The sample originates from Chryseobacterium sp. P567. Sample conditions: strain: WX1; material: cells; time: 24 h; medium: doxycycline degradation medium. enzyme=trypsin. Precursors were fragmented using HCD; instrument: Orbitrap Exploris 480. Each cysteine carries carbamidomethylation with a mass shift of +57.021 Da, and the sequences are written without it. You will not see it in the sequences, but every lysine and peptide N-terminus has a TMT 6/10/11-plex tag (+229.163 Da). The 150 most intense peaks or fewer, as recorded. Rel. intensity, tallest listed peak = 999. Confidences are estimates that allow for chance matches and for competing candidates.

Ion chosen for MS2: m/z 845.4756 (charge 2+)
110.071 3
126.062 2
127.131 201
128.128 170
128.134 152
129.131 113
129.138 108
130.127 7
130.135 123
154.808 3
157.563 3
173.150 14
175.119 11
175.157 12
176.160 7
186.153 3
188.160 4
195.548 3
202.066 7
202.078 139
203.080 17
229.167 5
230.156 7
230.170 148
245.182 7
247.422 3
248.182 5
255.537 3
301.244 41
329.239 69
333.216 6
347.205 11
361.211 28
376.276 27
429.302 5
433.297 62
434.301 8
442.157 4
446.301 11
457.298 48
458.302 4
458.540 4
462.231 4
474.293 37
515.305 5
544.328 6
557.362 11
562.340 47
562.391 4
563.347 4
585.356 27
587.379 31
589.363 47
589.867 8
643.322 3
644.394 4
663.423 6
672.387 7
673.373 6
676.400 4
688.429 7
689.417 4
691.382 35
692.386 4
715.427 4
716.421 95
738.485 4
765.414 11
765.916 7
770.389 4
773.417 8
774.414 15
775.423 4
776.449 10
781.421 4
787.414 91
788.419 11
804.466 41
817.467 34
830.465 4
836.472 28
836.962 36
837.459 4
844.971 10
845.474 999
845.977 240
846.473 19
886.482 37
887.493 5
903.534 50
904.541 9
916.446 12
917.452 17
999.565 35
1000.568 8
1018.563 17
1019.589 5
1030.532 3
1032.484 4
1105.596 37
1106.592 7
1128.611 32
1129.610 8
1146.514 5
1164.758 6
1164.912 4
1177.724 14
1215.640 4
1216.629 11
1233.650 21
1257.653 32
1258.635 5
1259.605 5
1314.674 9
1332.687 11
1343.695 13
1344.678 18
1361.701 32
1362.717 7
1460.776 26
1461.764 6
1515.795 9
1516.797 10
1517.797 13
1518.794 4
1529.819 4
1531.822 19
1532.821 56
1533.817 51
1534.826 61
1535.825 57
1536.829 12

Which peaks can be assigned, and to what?
127.131 reporter
128.128 reporter
128.134 reporter
129.131 reporter
129.138 reporter
130.135 reporter
230.170 cleaved tag
301.244 a1
329.239 b1
376.276 y1
429.302 a2
433.297 y2
434.301 y2 iso1
457.298 b2
458.302 b2 iso1
544.328 y3-H2O
557.362 a3
562.340 y3
563.347 y3 iso1
585.356 b3
644.394 a4
672.387 b4
673.373 y4-H2O
691.382 y4
692.386 y4 iso1
770.389 b5-NH3
787.414 b5
788.419 b5 iso1
804.466 y5
836.472 p-H2O²⁺
836.962 p-NH3²⁺
837.459 p-NH3²⁺ iso1
845.474 p²⁺
845.977 p²⁺ iso1
846.473 p²⁺ iso2
886.482 b6
887.493 b6 iso1
903.534 y6
904.541 y6 iso1
999.565 b7
1000.568 b7 iso1
1018.563 y7
1105.596 y8
1106.592 y8 iso1
1128.611 b8
1129.610 b8 iso1
1215.640 y9-H2O
1216.629 y9-NH3
1233.650 y9
1257.653 b9
1314.674 b10
1343.695 y10-H2O
1344.678 y10-NH3
1361.701 y10

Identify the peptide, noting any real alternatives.
VQQSDVLEEGK (99%)